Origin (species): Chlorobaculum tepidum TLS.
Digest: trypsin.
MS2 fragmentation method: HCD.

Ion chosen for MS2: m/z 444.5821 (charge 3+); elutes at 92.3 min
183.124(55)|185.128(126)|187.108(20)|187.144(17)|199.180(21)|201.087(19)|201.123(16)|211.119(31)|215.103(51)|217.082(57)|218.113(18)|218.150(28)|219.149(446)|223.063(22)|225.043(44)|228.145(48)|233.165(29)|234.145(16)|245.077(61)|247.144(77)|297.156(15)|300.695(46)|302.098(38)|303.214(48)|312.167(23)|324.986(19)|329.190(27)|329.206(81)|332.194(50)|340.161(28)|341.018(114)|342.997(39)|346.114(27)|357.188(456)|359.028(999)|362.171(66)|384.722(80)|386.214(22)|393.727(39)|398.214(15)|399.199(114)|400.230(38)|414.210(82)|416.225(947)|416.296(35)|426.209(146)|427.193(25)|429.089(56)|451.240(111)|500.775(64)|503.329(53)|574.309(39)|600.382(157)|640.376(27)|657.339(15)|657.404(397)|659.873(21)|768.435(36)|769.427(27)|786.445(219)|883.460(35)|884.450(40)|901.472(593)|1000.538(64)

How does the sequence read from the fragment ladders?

Since the precursor at m/z 444.5821 has charge 3+, its neutral mass is 1330.724 Da.

From the C-terminus, the y series, with water plus one proton (19.018) as its origin:
y2 303.214: +284.196 = a mass that would fit K + R
y3 416.296: +113.082 = L/I
y4 503.329: +87.033 = S
y5 600.382: +97.053 = P
y6 657.404: +57.022 = G
y7 786.445: +129.041 = E
y8 901.472: +115.027 = D
y9 1000.538: +99.066 = V
Step from the last y ion to MH+: 331.19 = a gap, not read here

b ladder (N-terminus first), start = proton (1.007):
b2 185.128: +184.121 = a mass that would fit A + L/I
b3 332.194: +147.066 = F

So far the sequence reads [184.121]FVDEGPSL[284.196], with masses in place of the unread parts. Read L as L or I.

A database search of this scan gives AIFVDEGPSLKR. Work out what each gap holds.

The gap of 184.121 is AI, calculated 184.121.
The gap of 284.196 is KR, calculated 284.196.
Its calculated mass is 1330.725 Da, and the precursor gives 1330.724.

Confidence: near certain, 99%
Labelled peaks: y2 303.21; y3 416.30; y4 503.33; y5 600.38; y5++ 300.70; y6 657.40; y6++ 329.21; y7 786.45; y7++ 393.73; y8 901.47; y8++ 451.24; y9 1000.54; y9++ 500.78; y10++ 574.31; b2 185.13; b3 332.19; y6-NH3 640.38; y7-H2O 768.44; y7-NH3 769.43; y7-H2O++ 384.72; y8-H2O 883.46; y8-NH3 884.45; internal DEG 302.10; internal FVD 362.17